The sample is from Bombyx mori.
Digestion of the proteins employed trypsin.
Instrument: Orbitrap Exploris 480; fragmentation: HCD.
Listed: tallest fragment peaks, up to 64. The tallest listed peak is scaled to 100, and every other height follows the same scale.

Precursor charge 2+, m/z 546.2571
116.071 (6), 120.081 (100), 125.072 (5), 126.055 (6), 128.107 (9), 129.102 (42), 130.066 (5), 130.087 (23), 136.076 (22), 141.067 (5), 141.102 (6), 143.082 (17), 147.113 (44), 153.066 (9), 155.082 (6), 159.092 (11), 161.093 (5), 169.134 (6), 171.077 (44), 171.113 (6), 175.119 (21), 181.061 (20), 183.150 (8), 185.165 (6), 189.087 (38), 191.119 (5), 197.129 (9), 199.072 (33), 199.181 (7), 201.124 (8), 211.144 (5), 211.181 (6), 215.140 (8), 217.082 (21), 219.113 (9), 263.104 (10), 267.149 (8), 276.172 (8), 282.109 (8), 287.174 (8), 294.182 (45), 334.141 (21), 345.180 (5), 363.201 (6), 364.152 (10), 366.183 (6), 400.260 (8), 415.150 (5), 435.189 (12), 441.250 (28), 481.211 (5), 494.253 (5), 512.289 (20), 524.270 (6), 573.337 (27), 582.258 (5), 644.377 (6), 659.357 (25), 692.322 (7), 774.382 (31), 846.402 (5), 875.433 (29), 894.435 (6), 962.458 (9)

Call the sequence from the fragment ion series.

Precursor neutral mass is 1090.500 Da (m/z 546.2571, charge state 2+).

y series, reading in from the C-terminus, initial value water plus a proton (19.018):
y1 147.113: +128.095 = K
y2 294.182: +147.069 = F
y3 441.250: +147.068 = F
y4 512.289: +71.039 = A
y5 659.357: +147.068 = F
y6 774.382: +115.025 = D
y7 875.433: +101.051 = T
y8 962.458: +87.025 = S
Step from the final y ion to the whole peptide (MH+): 129.05 = maybe E

From these steps alone: [gap 129.05]STDFAFFK.

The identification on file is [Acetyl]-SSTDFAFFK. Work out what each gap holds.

129.05 = [Acetyl]-S (calculated 129.043)
Total: 1090.497 Da calculated, 1090.500 Da from the precursor.

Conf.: 0.85
Peak identities: F immonium (120.081), y2 (294.182), y1 (147.113), y1-H2O (129.102), a2 (189.087), b2-H2O (199.072), y6 (774.382), y7 (875.433), y3 (441.250), y5 (659.357), y1-NH3 (130.087), b2 (217.082), DFA internal (334.141), y4 (512.289), TDFA internal (435.189), TDF internal (364.152), DF internal (263.104), FA internal (219.113), y8 (962.458), y2-H2O (276.172), FAF internal (366.183), DFAF internal (481.211), b4-H2O (415.150), FA-CO internal (191.119)